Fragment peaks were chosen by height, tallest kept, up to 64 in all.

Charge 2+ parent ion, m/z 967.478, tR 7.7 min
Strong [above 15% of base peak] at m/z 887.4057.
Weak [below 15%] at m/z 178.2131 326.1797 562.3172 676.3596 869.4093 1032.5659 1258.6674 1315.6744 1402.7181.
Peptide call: SNTTQSGPEGSLVNSQSLK
Posterior probability: 90%
Mods: none | Formula: C78H132N24O33 | Explained intensity: 8% | Backbone bonds with an ion: 6 of 18 | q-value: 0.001
Marked peaks: 562.3172 = y5, 676.3596 = y6, 1032.5659 = y10, 1258.6674 = y12, 1315.6744 = y13, 1402.7181 = y14

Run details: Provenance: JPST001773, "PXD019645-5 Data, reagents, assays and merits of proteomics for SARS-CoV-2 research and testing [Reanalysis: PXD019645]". Peptides were generated by digestion with trypsin. These spectra were measured on Orbitrap Fusion Lumos.